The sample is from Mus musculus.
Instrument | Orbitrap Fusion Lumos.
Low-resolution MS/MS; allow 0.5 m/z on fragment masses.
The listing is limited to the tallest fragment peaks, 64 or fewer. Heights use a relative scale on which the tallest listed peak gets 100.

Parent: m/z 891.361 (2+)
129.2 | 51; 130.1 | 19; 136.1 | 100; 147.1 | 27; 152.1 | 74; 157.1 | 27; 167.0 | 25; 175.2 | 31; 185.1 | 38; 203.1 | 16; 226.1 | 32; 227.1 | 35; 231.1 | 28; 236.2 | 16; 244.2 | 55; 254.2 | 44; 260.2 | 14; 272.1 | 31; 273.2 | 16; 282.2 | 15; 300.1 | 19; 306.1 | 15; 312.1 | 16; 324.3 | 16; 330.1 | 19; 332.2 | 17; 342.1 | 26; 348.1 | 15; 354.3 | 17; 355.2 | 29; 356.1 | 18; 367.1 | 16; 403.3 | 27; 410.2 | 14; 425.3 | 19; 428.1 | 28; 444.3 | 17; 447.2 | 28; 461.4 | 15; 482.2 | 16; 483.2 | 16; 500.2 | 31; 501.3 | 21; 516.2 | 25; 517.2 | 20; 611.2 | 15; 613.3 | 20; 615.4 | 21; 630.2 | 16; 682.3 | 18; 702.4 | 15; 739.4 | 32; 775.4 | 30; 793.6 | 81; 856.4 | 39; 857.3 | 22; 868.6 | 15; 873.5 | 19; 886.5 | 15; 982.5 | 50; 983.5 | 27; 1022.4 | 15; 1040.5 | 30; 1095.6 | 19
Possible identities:
* DDSPSSLGS[Phospho]PEEEQPK | 0.95
Modified residues: phosphorylation on S9; Monoisotopic mass: 1780.7040 Da; Matched intensity: 28%; Bond coverage: 6 of 15; Protein match: Rho GTPase-activating protein 31 (Arhgap31, A6X8Z5); Residues: 1234-1249; Organism: Mus musculus; Precursor neutral mass: 1780.707 Da
Peak labels:
y1-H2O: 129.2
y1: 147.1
a2: 203.1
y2-H2O: 226.1
b2: 231.1
y2: 244.2
b3-H2O: 300.1
y3-H2O: 354.3
y3-NH3: 355.2
y5-NH3: 613.3
y5: 630.2
b7: 702.4
y7: 856.4
y7 isotope: 857.3
y9-H3PO4: 982.5
y9-H3PO4 isotope: 983.5
y10-H3PO4: 1095.6